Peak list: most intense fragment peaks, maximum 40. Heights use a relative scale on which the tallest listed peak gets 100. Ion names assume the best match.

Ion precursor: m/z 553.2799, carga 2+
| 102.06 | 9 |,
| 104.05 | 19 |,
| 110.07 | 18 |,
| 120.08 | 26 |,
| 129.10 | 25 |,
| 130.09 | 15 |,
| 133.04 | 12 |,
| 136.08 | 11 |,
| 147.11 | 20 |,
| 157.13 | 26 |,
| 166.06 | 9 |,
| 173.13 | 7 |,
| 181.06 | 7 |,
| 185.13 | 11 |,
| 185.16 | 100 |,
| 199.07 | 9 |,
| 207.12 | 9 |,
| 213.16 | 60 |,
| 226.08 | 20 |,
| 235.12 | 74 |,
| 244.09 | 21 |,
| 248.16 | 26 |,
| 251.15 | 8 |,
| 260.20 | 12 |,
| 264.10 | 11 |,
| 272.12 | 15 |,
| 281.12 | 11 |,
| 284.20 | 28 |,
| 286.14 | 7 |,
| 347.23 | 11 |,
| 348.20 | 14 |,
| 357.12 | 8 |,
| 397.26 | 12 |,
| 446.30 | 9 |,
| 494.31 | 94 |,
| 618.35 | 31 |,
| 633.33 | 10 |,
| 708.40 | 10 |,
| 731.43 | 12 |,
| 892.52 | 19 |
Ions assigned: y1 = 147.11, y2 = 248.16, y3 = 347.23, y4 = 446.30, y6 = 618.35, y7 = 731.43, b2 = 244.09, y1-H2O = 129.10, y1-NH3 = 130.09, b2-H2O = 226.08, b3-H2O = 357.12, a1 = 102.06, int. GDV = 272.12, int. LGD = 286.14, imm(M) = 104.05
Assignment: ENMLGDVVTK
ID confidence: very strong, 99%
Other candidates: -
Formula: C46H80N12O17S; Precursor mass error: -2.9 ppm; Bond coverage: 7 of 9; From protein: Sterile alpha motif domain-containing protein 9-like (Samd9l, Q69Z37); Protein positions: 135-144; Protein's organism: Mus musculus; Order not fixed by the main ion series: E1-N2, G5-D6
Probable second peptide in the scan: LVAIVDPHIK, charge 2, m/z 552.84; its peaks: b2 = 213.16, y2 = 260.20, b3 = 284.20, y3 = 397.26, y4 = 494.31, y6 = 708.40, y8 = 892.52

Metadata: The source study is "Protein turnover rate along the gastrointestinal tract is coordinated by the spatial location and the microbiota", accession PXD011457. Source organism: Mus musculus. The sample: fraction: SAX fraction pH 11. enzyme=trypsin. Ion dissociation was performed by HCD.